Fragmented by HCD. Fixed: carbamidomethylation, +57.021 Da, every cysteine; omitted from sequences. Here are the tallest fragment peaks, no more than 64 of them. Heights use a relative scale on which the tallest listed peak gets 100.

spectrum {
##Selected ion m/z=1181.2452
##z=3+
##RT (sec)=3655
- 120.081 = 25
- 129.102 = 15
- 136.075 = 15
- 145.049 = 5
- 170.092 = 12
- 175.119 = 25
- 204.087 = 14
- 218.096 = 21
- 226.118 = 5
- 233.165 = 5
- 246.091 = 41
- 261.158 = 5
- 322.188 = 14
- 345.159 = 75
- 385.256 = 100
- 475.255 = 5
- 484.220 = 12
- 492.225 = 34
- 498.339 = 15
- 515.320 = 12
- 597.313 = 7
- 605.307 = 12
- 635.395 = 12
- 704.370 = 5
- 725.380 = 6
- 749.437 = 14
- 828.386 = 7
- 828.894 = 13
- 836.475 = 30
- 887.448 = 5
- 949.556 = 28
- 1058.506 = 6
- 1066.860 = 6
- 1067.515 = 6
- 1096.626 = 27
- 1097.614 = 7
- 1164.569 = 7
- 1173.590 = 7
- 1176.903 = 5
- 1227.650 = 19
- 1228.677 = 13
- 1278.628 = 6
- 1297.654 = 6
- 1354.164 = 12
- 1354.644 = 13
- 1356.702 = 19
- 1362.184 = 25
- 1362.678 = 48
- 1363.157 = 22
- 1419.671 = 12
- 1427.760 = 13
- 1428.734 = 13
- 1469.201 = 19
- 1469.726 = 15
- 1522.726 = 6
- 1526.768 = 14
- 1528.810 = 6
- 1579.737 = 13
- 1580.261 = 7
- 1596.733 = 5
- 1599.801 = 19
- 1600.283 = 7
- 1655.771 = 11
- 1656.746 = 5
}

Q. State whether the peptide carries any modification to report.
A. Negative.

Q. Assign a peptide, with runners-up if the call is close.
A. NMVFIVDPAHETTAELMNTAEMFLSNHIPLR
Posterior probability: 99%

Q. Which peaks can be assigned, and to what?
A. 175.119 is y1, 385.256 is y3, 498.339 is y4, 635.395 is y5, 749.437 is y6, 836.475 is y7, 949.556 is y8, 1096.626 is y9, 1227.650 is y10, 1356.702 is y11, 1427.760 is y12, 1528.810 is y13, 887.448 is y15++, 1362.184 is y24++, 1419.671 is y25++, 1469.201 is y26++, 246.091 is b2, 345.159 is b3, 492.225 is b4, 605.307 is b5, 704.370 is b6, 1354.644 is b12, 1655.771 is b15, 828.386 is b15++, 1522.726 is b27++, 218.096 is a2, 233.165 is internal FI-CO, 261.158 is internal FI, 475.255 is internal FIVD, 120.081 is immonium F, 828.894 is b15++ 13C, 1362.678 is y24++ 13C